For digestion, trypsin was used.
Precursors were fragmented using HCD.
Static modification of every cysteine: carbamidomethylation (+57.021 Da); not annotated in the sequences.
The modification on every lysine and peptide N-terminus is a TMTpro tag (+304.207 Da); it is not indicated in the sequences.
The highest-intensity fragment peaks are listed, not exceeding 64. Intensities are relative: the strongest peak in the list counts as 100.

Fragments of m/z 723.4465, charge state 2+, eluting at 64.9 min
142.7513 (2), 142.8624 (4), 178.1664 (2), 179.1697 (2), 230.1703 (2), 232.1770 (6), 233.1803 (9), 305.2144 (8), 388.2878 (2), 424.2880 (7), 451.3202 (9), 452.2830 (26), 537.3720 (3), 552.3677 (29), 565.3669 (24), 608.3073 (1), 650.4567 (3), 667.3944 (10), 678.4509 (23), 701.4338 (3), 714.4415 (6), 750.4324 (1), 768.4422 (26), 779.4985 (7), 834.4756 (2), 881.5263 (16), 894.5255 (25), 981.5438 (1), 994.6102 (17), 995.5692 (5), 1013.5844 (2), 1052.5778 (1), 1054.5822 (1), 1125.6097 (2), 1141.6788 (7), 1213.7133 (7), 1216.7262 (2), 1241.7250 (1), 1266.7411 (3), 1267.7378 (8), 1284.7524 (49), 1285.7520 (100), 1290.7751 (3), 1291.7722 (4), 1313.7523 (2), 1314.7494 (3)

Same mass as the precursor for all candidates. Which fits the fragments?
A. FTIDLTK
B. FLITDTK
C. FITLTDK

Best fit: B
Count the b and y ions that match: 6 for A, 12 for B and 8 for C.

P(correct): 0.99
Fragment ions:
ion	m/z
y1	451.3202
y2	552.3677
y3	667.3944
y4	768.4422
y5	881.5263
y6	994.6102
b1	452.2830
b2	565.3669
b3	678.4509
b4	779.4985
b5	894.5255
b6	995.5692
y4-H2O	750.4324
a1	424.2880
a2	537.3720
a3	650.4567
prec-H2O++	714.4415
whole tag	305.2144